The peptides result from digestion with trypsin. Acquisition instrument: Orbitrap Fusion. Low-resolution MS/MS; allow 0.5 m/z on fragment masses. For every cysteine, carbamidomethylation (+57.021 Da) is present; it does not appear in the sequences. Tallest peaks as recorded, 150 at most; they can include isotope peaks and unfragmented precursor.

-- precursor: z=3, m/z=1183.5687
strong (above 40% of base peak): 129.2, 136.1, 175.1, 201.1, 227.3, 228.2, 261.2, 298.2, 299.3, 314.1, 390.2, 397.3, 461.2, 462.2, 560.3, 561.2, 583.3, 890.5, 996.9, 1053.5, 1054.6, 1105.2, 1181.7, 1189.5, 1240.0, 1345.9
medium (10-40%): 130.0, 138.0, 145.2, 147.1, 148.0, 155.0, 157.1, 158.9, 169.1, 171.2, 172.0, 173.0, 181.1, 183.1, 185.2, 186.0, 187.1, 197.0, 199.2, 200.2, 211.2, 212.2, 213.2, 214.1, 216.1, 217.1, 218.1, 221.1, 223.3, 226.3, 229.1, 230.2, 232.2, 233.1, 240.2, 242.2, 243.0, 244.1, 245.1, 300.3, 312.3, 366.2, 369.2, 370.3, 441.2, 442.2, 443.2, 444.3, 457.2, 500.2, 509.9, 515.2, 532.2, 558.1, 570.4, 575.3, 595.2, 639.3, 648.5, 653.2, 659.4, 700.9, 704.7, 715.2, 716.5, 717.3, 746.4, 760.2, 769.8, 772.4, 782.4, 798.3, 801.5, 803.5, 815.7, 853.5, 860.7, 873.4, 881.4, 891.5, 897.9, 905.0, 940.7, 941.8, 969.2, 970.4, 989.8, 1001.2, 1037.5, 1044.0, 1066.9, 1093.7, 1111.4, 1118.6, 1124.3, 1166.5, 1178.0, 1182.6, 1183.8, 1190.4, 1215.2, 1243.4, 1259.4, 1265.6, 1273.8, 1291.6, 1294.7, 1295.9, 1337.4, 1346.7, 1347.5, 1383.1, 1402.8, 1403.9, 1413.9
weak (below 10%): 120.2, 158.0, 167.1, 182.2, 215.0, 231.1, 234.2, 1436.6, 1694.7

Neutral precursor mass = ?
The calculation (m/z − 1.00728) × 3 returns 3547.684 Da.

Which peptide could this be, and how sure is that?
YPEAVADLPDTPIDDELDGDLLQYSSGTTGRPK
Est. probability: 99%

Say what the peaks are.
129.2 = y1-H2O, 136.1 = imm. Y, 147.1 = y1, 233.1 = a2, 261.2 = b2, 390.2 = b3, 457.2 = y4, 461.2 = b4, 560.3 = b5, 659.4 = y6, 716.5 = y7, 746.4 = b7, 803.5 = y8, 890.5 = y9, 891.5 = y9 iso1, 969.2 = y18++, 1053.5 = y10, 1189.5 = y22++, 1294.7 = y12, 1345.9 = y25++

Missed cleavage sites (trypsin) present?
No.

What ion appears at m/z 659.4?
You are looking at y6 at m/z 659.4, which corresponds to the last 6 residues (TTGRPK), charge 1+.